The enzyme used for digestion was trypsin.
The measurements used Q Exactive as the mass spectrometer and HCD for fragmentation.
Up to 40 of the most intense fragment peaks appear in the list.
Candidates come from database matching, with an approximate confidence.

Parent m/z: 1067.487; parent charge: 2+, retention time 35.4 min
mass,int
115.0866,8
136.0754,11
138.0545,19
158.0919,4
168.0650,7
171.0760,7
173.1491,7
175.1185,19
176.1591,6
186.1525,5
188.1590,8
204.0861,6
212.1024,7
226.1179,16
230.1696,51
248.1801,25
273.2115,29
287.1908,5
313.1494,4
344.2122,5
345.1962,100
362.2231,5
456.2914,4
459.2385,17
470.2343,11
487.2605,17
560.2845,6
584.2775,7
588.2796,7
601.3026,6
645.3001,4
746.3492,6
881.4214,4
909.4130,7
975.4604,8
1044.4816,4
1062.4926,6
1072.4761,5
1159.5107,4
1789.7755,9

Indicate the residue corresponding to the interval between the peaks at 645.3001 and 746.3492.
Spacing 101.0491 -> threonine (T), residue mass 101.0477.

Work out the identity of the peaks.
mz,ion
136.0754,imm. Y
158.0919,y1-NH3
175.1185,y1
212.1024,int PN
226.1179,int PQ
230.1696,tag ion
313.1494,int PQS
345.1962,b1
459.2385,b2
470.2343,y4-NH3
487.2605,y4
560.2845,a3
584.2775,y5-NH3
588.2796,b3
601.3026,y5
645.3001,b4
746.3492,b5
881.4214,a6
909.4130,b6
975.4604,y8
1044.4816,y9-H2O
1062.4926,y9
1072.4761,b7
1159.5107,b8
1789.7755,y15

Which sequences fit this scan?
[TMT6plex]-N[Deamidated]NEGTYYSPNYNPQSR
Confidence: 95%
Next best: [TMT6plex]-NN[Deamidated]EGTYYSPNYNPQSR (5%)
The doubt is over which residue is modified.

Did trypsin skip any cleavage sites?
Missed sites: 0.